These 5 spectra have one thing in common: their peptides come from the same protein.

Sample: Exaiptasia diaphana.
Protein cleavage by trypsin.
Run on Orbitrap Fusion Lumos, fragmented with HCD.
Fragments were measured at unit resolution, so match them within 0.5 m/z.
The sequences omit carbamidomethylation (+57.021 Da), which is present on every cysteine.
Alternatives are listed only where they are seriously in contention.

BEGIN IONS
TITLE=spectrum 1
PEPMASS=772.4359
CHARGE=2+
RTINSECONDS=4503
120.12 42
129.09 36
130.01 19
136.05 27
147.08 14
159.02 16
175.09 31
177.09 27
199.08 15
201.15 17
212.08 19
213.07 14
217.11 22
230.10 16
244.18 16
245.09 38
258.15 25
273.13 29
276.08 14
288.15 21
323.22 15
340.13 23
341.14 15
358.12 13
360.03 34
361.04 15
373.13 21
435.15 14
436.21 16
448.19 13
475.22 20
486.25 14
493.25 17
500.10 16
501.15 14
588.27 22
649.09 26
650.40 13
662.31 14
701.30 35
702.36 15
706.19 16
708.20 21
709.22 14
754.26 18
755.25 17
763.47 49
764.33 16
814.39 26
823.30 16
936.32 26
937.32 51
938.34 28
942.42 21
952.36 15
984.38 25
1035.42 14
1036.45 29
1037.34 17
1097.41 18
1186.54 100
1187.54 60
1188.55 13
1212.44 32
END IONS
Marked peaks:
175.09 → y1
276.08 → y2
475.22 → y4
588.27 → y5
701.30 → y6
814.39 → y7
942.42 → y8
1186.54 → y10
230.10 → b2
358.12 → b3
212.08 → b2-H2O
340.13 → b3-H2O
763.47 → precursor-H2O^2
120.12 → F immonium
702.36 → y6 isotope
1187.54 → y10 isotope
Sequence: QTQPFQILIQATR [very high]

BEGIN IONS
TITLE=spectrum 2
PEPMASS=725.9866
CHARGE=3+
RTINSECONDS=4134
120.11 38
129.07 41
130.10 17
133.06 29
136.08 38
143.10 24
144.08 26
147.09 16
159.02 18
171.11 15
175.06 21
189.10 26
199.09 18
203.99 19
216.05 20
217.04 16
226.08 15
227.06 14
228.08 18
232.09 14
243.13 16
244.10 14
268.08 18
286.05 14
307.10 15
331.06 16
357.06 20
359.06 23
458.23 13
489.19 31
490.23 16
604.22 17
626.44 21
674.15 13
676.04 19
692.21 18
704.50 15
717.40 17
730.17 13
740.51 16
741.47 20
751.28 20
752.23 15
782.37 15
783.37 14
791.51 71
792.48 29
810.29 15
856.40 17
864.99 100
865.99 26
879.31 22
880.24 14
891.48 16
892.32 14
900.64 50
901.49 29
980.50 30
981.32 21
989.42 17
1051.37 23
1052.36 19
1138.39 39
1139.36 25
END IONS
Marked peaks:
175.06 → y1
489.19 → y3
604.22 → y4
751.28 → y5
879.31 → y6
1051.37 → y8
1138.39 → y9
626.44 → y10^2
791.51 → y13^2
864.99 → y14^2
900.64 → y15^2
980.50 → y16^2
810.29 → b7
286.05 → y2-NH3
359.06 → b3-H2O
189.10 → a2 or b3^2
120.11 → F immonium
159.02 → W immonium
880.24 → y6 isotope
1052.36 → y8 isotope
1139.36 → y9 isotope
Sequence: DTCAFTNDLSGDKFDWQR [very high]

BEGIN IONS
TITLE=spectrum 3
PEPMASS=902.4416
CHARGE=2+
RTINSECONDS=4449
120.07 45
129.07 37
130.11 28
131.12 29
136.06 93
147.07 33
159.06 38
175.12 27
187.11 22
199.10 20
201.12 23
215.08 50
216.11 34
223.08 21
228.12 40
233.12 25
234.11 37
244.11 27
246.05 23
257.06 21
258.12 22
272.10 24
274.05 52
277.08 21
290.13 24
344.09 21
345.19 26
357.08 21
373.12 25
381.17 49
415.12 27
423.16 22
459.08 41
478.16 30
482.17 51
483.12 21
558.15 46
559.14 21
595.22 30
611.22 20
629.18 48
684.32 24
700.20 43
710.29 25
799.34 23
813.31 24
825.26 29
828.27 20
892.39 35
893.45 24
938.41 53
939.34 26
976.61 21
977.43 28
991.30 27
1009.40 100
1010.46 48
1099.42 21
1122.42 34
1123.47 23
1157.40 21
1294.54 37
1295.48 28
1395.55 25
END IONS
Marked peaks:
147.07 → y1
234.11 → y2
381.17 → y3
482.17 → y4
595.22 → y5
710.29 → y6
825.26 → y7
938.41 → y8
1009.40 → y9
1122.42 → y10
1294.54 → y12
1395.55 → y13
159.06 → b2
246.05 → b3
129.07 → y1-H2O
131.12 → a2
120.07 → F immonium
136.06 → Y immonium
483.12 → y4 isotope
939.34 → y8 isotope
1010.46 → y9 isotope
1123.47 → y10 isotope
1295.48 → y12 isotope
Sequence: GTSYTGDIALDDITFSK [very high]

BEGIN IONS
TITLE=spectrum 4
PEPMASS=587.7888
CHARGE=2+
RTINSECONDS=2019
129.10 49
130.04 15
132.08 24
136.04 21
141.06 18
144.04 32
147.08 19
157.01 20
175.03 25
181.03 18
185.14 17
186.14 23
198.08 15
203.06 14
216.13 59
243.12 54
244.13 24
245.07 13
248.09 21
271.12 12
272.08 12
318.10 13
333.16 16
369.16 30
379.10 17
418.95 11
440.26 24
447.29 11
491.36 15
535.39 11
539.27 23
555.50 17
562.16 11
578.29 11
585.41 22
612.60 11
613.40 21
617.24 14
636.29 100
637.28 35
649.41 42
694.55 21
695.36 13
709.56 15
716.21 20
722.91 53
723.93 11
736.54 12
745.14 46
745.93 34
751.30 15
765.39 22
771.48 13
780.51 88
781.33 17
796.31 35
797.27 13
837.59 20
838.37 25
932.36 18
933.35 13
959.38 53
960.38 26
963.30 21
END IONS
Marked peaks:
175.03 → y1
272.08 → y2
369.16 → y3
440.26 → y4
539.27 → y5
636.29 → y6
796.31 → y7
959.38 → y8
216.13 → b2
379.10 → b3
157.01 → y1-H2O
198.08 → b2-H2O
136.04 → Y immonium
637.28 → y6 isotope
797.27 → y7 isotope
960.38 → y8 isotope
Sequence: SQYCPVAPPR [very high]

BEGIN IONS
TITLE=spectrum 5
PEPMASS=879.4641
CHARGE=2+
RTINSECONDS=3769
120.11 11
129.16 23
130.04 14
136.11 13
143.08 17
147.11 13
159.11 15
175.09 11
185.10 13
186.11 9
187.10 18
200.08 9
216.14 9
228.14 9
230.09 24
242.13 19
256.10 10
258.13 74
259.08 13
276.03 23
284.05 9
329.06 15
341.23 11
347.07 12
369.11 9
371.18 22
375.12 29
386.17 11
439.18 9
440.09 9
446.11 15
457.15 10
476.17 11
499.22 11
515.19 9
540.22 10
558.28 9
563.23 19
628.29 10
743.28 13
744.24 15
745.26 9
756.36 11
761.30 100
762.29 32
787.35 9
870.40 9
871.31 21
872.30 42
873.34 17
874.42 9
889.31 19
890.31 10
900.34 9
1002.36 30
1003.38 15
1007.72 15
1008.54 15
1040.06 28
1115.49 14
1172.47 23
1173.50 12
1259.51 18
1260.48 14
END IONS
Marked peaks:
147.11 → y1
476.17 → y5
563.23 → y6
761.30 → y8
889.31 → y9
1002.36 → y10
1115.49 → y11
1172.47 → y12
1259.51 → y13
258.13 → b2
371.18 → b3
499.22 → b4
756.36 → b7
187.10 → y2-NH3
743.28 → y8-H2O
744.24 → y8-NH3
872.30 → y9-NH3
230.09 → a2
558.28 → a5 or y11^2
870.40 → precursor-H2O^2
159.11 → W immonium
745.26 → y8-NH3 isotope
762.29 → y8 isotope
873.34 → y9-NH3 isotope
890.31 → y9 isotope
1003.38 → y10 isotope
1173.50 → y12 isotope
1260.48 → y13 isotope
Sequence: AWLQSGLIQPTSGNTGK [very high]

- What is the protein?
  MAM and LDL-receptor class A domain-containing protein 1-like (A0A913XHN7).